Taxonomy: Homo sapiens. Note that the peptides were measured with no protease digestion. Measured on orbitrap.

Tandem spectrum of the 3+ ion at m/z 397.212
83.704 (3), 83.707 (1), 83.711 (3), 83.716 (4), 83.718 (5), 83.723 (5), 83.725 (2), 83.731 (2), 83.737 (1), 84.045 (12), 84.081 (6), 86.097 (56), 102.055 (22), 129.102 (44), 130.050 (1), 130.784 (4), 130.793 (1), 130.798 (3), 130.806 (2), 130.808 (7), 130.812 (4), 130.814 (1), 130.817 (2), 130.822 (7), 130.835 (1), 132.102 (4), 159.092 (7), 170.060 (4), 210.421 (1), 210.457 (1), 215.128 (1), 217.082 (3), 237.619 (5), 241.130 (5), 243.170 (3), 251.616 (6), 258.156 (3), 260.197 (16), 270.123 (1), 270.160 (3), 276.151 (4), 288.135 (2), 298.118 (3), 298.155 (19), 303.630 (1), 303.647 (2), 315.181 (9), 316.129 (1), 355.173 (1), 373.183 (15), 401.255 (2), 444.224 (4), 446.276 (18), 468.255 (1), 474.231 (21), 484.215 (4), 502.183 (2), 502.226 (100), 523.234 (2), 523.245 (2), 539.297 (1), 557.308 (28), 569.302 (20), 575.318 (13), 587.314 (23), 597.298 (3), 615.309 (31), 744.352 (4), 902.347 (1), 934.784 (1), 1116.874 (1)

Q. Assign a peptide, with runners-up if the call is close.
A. TRDELEWKL
P(correct): 99%

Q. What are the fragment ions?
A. 84.045 Imm-E-H2O, 84.081 Imm-K-NH3, 86.097 Imm-L/I, 102.055 Imm-E, 132.102 y1, 159.092 Imm-W, 215.128 y3-NH3^2, 241.130 b2-NH3, 243.170 y2-NH3, 251.616 b4^2, 258.156 b2, 260.197 y2, 288.135 int. EW-CO, 298.118 int. EW-H2O, 315.181 int. WK, 316.129 int. EW, 355.173 b3-H2O, 373.183 b3, 444.224 int. EWK, 446.276 y3, 474.231 a4, 484.215 b4-H2O, 502.226 b4, 557.308 y4-H2O, 575.318 y4, 587.314 a5, 597.298 b5-H2O, 615.309 b5, 744.352 b6

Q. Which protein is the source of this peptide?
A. Phosducin-like protein 3 (PDCL3, Q9H2J4), residues 190 to 198.

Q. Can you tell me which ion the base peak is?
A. mz=502.226; ion=b4; description=the first 4 residues (TRDE), charge 1+

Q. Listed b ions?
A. b2, b3, b4, b5 and b6.